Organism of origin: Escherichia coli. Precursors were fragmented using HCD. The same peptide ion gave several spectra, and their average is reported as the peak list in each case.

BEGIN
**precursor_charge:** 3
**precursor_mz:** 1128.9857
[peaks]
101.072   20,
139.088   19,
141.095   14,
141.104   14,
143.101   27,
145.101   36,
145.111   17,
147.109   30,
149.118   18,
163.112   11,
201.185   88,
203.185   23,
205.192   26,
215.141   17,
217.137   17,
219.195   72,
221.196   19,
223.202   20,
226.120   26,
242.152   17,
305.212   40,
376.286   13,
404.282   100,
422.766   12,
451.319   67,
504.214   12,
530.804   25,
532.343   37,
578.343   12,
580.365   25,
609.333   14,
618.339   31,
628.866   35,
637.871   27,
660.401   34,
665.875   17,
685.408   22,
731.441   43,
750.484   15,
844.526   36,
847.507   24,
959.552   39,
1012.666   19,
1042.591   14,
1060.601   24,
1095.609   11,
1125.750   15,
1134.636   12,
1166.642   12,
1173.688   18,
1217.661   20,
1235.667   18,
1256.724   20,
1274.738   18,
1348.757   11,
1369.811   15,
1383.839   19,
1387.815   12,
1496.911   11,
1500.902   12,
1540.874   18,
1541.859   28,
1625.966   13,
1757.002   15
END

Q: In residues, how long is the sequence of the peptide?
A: A total of 21 residues.

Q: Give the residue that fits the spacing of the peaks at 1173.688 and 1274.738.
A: Spacing 101.050 -> threonine (T), residue mass 101.048.

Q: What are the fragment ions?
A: 101.072 (immonium Q); 305.212 (cleaved tag); 376.286 (a1); 404.282 (b1); 451.319 (y1); 532.343 (b2); 580.365 (y2); 660.401 (b3); 731.441 (b4); 844.526 (b5); 959.552 (b6); 1012.666 (y3); 1042.591 (b7-H2O); 1060.601 (b7); 1125.750 (y4); 1173.688 (b8); 1256.724 (b9-H2O); 1274.738 (b9); 1369.811 (b10-H2O); 1383.839 (y6); 1387.815 (b10); 1496.911 (y7); 1500.902 (b11); 1625.966 (y8); 1757.002 (y9)

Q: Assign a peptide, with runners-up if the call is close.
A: (+304.21)-VQQAIDTITLLQMEIEELK(+304.21)EK(+304.21) (very strong, 99%)

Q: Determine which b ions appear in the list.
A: b1, b2, b3, b4, b5, b6, b7, b8, b9, b10 and b11.